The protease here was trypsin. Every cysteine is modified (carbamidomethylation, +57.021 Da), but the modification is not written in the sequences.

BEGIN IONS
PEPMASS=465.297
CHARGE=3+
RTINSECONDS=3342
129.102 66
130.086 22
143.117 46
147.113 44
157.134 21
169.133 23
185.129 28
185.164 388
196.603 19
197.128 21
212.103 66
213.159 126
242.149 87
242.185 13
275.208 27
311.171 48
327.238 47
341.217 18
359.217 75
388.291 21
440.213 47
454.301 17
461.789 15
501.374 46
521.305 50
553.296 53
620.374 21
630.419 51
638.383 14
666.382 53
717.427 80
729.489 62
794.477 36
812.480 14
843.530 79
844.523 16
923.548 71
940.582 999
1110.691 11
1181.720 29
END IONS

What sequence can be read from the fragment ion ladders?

For precursor m/z 465.297 and charge 3+: neutral mass 1392.869 Da.

With water plus a proton (19.018) as the starting point, the y ladder from the C-terminus reads:
y1 147.113: +128.095 = K
y2 275.208: +128.095 = K
y3 388.291: +113.083 = L/I
y4 501.374: +113.083 = L/I
y5 630.419: +129.045 = E
y6 729.489: +99.070 = V
y7 843.530: +114.041 = N
y8 940.582: +97.052 = P
y10 1110.691: +170.109 = a gap (could be A + V, or G + L/I, in either order)
y11 1181.720: +71.029 = A
How far from the last y ion to MH+? 212.16 = a gap (could be L/I + V, in either order)

b ions, from the N-terminus, starting at a proton (1.007):
b2 213.159: +212.152 = a gap (could be L/I + V, in either order)
b 341.217: +128.058 = a gap (could be Q, or A + G, in either order)
b 454.301: +113.084 = L/I

Joining the ladders at b 341.217 and y 1110.691: 57.02 = G

That gives [212.152 Da]AGLPNVELLKK; these steps do not settle the rest. I and L are not distinguished.

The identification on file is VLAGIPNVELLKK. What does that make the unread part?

Gap 212.152 -> VL (212.152)
The peptide's calculated mass is 1392.870 Da.

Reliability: firm, 99%
Annotation:
mz,ion
147.113,y_1 +K
275.208,y_2 +K
388.291,y_3 +L
501.374,y_4 +L
630.419,y_5 +E
729.489,y_6 +V
843.530,y_7 +N
940.582,y_8 +P
1110.691,y_10 +GI
1181.720,y_11 +A
213.159,b_2 +VL
341.217,b_4 +AG
454.301,b_5 +I
129.102,y_1-H2O
130.086,y_1-NH3
923.548,y_8-NH3
461.789,y_8-H2O²⁺
185.164,a_2
157.134,int LA-CO
185.129,int LA
212.103,int PN
242.149,int LAG
242.185,int LK
311.171,int PNV
440.213,int PNVE
553.296,int PNVEL
666.382,int PNVELL